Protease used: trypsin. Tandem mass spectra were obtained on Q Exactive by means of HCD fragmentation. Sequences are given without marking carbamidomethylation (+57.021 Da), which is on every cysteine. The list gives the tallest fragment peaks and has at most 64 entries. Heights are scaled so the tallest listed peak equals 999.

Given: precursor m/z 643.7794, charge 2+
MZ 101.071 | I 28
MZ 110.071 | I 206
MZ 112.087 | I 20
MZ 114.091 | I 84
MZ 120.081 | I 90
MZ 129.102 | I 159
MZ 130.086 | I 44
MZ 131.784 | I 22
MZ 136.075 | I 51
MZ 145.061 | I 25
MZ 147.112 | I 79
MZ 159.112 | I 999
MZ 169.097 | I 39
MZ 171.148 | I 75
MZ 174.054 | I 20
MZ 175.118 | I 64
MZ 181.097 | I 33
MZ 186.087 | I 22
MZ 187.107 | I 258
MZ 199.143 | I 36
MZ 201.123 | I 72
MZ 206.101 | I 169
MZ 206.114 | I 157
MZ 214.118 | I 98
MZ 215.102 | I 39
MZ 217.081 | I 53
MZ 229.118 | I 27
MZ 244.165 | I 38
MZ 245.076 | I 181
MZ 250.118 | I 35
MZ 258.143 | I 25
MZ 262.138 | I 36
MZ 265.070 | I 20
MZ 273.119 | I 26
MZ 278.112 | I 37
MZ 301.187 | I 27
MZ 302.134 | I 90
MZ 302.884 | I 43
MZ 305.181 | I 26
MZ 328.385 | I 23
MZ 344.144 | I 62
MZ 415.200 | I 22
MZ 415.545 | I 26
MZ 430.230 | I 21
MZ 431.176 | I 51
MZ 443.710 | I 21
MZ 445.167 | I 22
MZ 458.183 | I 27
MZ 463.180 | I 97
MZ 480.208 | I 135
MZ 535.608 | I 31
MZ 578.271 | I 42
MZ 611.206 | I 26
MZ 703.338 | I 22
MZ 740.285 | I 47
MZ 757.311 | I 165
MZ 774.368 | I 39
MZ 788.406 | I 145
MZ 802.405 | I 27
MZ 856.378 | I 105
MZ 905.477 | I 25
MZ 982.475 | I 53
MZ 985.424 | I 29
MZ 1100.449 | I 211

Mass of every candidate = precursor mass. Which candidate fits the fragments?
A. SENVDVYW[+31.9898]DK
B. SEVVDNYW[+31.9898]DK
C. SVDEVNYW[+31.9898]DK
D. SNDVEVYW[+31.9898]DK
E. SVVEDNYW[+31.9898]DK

The answer is C. b and y ions matched: 4 for A, 5 for B, 10 for C, 3 for D and 6 for E.

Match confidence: strong, 90%
Fragment assignments: 147.112 = y1 +K, 262.138 = y2 +D, 480.208 = y3 +W[+31.9898], 757.311 = y5 +NY, 856.378 = y6 +V, 985.424 = y7 +E, 1100.449 = y8 +D, 187.107 = b2 +SV, 302.134 = b3 +D, 431.176 = b4 +E, 129.102 = y1-H2O, 130.086 = y1-NH3, 463.180 = y3-NH3, 740.285 = y5-NH3, 169.097 = b2-H2O, 159.112 = a2, 201.123 = EV-CO internal, 214.118 = VN internal, 215.102 = VD internal, 217.081 = DE-CO internal, 229.118 = EV internal, 245.076 = DE internal, 250.118 = NY-CO internal, 278.112 = NY internal, 344.144 = VDE internal, 458.183 = DEVN internal, 611.206 = NYW[+31.9898]D internal, 136.075 = imm Y